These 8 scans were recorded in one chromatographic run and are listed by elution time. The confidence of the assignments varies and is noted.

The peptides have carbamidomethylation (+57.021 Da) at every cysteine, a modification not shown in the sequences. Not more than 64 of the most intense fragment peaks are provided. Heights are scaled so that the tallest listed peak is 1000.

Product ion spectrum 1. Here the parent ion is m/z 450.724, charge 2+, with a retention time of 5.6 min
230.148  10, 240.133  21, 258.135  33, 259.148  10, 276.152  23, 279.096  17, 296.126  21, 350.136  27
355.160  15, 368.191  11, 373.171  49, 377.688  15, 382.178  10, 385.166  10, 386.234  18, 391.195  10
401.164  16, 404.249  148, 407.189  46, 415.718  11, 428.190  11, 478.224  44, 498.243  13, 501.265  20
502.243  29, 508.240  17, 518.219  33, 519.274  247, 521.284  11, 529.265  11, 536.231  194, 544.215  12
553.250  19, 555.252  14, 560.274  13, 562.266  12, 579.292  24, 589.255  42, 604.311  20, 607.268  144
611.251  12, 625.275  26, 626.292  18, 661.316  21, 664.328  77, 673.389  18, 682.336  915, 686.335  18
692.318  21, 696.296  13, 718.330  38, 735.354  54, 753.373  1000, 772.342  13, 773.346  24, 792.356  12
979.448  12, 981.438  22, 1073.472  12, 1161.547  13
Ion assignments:
276.152  y2
279.096  internal YD
355.160  internal DKE-H2O
373.171  internal DKE
382.178  b3
386.234  y3-H2O
404.249  y3
407.189  internal YDK
478.224  internal AYDK
501.265  y4-H2O
502.243  y4-NH3
519.274  y4
536.231  internal YDKE
664.328  y5-H2O
682.336  y5
735.354  y6-H2O
753.373  y6
Interpretation: FAYDKEK [99%]
Monoisotopic mass: 899.4389 Da | Bonds covered: 5 of 6 | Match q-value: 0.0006

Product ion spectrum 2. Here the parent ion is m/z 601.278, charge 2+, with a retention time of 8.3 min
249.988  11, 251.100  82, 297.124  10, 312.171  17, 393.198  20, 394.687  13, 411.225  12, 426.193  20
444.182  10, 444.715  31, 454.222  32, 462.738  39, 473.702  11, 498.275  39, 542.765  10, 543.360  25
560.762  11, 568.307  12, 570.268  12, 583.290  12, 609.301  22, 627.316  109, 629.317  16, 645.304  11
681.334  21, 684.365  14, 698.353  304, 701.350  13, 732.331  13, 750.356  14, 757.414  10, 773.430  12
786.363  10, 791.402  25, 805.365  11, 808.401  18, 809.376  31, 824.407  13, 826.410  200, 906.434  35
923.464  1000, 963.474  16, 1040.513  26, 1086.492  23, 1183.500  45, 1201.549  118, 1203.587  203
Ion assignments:
251.100  a2
426.193  internal PQAE
498.275  y4
609.301  y5-H2O
627.316  y5
698.353  y6
808.401  y7-H2O
826.410  y7
906.434  y8-NH3
923.464  y8
1201.549  p
Interpretation: DYPQAESVHR [99%]
Monoisotopic mass: 1200.5523 Da | Bonds covered: 5 of 9 | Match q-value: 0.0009

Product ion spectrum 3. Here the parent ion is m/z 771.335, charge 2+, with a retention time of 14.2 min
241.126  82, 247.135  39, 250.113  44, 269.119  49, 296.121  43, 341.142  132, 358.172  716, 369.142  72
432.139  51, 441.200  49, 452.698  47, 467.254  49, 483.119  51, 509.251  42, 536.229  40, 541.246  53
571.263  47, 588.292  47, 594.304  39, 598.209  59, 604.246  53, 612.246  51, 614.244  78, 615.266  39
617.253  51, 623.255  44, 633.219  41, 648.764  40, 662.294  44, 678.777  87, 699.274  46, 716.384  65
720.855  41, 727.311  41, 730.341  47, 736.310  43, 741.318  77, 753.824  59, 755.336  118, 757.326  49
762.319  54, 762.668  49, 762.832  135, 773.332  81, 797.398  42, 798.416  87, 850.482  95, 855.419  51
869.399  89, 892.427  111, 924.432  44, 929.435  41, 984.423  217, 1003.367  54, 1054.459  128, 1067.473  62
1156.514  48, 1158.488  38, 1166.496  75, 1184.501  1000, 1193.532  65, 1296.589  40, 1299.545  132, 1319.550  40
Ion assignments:
341.142  y4-NH3
358.172  y4
762.319  p-H2O++
762.832  p-NH3++
869.399  b10
984.423  b11
1156.514  a13
1166.496  b13-H2O
1184.501  b13
Interpretation: LPSAAGDDAADAEPGNA [60%]

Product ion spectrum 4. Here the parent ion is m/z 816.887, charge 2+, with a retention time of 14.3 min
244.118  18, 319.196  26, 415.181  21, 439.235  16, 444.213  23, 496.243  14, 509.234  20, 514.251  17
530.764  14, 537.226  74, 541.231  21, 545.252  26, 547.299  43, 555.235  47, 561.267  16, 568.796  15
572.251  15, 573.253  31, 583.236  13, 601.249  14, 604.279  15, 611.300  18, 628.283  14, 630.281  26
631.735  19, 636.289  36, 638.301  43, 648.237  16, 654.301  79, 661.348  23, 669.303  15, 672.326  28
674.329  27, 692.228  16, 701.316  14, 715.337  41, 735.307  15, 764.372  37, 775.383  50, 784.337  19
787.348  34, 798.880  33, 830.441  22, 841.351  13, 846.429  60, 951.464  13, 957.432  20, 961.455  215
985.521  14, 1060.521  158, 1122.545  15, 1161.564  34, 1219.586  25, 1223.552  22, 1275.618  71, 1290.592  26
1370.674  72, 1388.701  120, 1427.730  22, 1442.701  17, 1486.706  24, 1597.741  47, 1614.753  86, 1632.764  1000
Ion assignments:
319.196  y3
415.181  b4
530.764  y10++
545.252  a6
547.299  y5
555.235  b6-H2O
573.253  b6
638.301  y13++
654.301  b7-H2O
661.348  y6
672.326  b7
775.383  y7
787.348  b8
846.429  y8
961.455  y9
1060.521  y10
1161.564  y11
1275.618  y13
1370.674  y14-H2O
1388.701  y14
1486.706  y15-NH3
1632.764  p
Interpretation: EDLGGTVDANNDITAK [99%]
Monoisotopic mass: 1631.7639 Da | Bonds covered: 11 of 15 | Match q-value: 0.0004

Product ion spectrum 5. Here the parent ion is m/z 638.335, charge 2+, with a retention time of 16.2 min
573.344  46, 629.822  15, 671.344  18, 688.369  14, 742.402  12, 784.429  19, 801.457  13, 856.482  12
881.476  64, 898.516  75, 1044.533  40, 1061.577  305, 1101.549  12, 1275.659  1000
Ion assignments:
573.344  y4
629.822  p-NH3++
671.344  y5-NH3
688.369  y5
784.429  y6-NH3
801.457  y6
881.476  y7-NH3
898.516  y7
1044.533  y8-NH3
1061.577  y8
1101.549  b9
1275.659  p
Interpretation: VDYPLDELRR [99%]
Monoisotopic mass: 1274.6619 Da | Bonds covered: 6 of 9 | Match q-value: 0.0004

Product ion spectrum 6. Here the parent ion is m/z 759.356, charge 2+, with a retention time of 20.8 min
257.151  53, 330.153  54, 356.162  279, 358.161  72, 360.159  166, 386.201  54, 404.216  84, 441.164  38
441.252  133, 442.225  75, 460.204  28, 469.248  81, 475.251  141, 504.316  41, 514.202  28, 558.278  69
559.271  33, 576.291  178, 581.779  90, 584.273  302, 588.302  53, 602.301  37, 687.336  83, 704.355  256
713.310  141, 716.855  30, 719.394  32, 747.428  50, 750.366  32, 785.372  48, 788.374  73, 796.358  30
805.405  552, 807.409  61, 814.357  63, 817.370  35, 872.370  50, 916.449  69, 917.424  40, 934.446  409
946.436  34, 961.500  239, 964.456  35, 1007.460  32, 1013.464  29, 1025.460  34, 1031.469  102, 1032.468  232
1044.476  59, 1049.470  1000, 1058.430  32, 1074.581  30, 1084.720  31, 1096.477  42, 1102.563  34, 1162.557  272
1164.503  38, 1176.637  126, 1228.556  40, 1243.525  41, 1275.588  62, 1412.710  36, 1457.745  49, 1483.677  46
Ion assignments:
356.162  b3
358.161  internal LDE
360.159  internal MLD
386.201  y3-H2O
404.216  y3
441.252  a4
460.204  internal ETQT
469.248  b4
475.251  y4
558.278  y5-H2O
559.271  y5-NH3
576.291  y5
581.779  y10++
584.273  b5
687.336  y6-NH3
704.355  y6
713.310  b6
750.366  p-H2O++
788.374  y7-NH3
796.358  b7-H2O
805.405  y7
814.357  b7
916.449  y8-H2O
917.424  y8-NH3
934.446  y8
1025.460  b9-H2O
1031.469  y9-H2O
1049.470  y9
1096.477  b10-H2O
1162.557  y10
1275.588  y11-H2O
Interpretation: (-17.03)-QLMLDETQTAEQK [99%]
Monoisotopic mass: 1516.7079 Da | Bonds covered: 8 of 12 | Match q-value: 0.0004

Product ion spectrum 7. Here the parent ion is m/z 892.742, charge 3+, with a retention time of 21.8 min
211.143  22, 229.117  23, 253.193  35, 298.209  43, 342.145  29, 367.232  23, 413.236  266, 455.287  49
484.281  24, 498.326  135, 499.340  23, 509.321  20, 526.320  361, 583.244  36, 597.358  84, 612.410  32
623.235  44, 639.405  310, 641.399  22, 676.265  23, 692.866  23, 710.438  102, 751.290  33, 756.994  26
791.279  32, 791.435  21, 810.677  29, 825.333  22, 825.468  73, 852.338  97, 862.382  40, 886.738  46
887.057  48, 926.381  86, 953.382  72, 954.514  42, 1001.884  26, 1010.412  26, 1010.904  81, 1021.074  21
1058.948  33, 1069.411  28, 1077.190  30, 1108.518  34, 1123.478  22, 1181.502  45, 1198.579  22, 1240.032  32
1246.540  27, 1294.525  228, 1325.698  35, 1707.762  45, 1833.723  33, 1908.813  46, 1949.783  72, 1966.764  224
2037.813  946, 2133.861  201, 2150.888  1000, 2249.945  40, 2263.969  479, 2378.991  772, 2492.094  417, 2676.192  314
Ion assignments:
229.117  internal LD
298.209  b3
413.236  b4
455.287  internal LLDI
498.326  a5
526.320  b5
623.235  y5
639.405  b6
676.265  y12++
710.438  b7
751.290  y6
825.468  b8
852.338  y7
886.738  p-H2O+++
887.057  p-NH3+++
926.381  y16++
953.382  y8
954.514  b9
1010.412  y18-H2O++
1010.904  y18-NH3++
1123.478  y20-H2O++
1181.502  y21-NH3++
1246.540  y22++
1294.525  y11
1325.698  b12
1833.723  y16-H2O
1949.783  y17-NH3
1966.764  y17
2037.813  y18
2133.861  y19-NH3
2150.888  y19
2263.969  y20
2378.991  y21
2492.094  y22
2676.192  p
Interpretation: ALLDILADEKENGPEDTTQDDDMK [99%]
Monoisotopic mass: 2675.2120 Da | Bonds covered: 14 of 23 | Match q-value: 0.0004

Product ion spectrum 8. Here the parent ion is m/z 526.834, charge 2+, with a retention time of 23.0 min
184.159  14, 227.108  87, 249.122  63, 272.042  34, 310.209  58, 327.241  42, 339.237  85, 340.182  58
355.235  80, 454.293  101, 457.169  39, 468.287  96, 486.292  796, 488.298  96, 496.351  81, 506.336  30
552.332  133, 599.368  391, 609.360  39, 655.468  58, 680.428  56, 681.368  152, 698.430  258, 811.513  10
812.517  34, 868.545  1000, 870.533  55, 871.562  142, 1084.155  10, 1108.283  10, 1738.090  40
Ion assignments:
310.209  internal VLP
340.182  internal LPE
355.235  b4
454.293  b5
468.287  y4-H2O
486.292  y4
599.368  y5
680.428  y6-H2O
698.430  y6
811.513  y7
868.545  y8
Interpretation: ALGLVLPELK [99%]
Monoisotopic mass: 1051.6641 Da | Bonds covered: 5 of 9 | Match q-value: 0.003

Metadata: Digestion enzyme: trypsin. The experiment used timsTOF Pro as its mass spectrometer.